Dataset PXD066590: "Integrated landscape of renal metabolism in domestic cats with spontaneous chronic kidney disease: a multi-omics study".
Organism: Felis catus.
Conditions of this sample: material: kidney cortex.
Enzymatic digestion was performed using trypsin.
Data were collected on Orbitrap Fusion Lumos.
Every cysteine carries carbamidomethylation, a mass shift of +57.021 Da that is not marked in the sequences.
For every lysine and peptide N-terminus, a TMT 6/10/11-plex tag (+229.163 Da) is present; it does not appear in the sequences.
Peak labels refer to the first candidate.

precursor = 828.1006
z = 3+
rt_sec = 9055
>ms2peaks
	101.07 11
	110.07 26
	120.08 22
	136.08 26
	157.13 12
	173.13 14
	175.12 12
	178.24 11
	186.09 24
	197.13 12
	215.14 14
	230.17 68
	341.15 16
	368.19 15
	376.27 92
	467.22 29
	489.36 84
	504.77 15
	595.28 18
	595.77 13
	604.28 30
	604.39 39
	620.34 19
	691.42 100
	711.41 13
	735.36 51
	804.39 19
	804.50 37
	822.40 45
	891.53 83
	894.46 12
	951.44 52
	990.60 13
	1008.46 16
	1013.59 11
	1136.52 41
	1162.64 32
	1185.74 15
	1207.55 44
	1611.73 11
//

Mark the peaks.
376.27 y(1) +K; 489.36 y(2) +L; 604.39 y(3) +D; 691.42 y(4) +S; 804.50 y(5) +I; 891.53 y(6) +S; 990.60 y(7) +V; 1162.64 y(9) +DG; 620.34 b(3) +GWF; 735.36 b(4) +D; 822.40 b(5) +S; 951.44 b(6) +E; 1008.46 b(7) +G; 1136.52 b(8) +Q; 1207.55 b(9) +A; 804.39 b(5)-H2O; 186.09 int. GQ; 101.07 imm Q; 120.08 imm F; 230.17 cleaved tag

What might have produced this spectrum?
{"GWFDSEGQALDGVSISDLK": 0.99}

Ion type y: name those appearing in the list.
y1, y2, y3, y4, y5, y6, y7 and y9.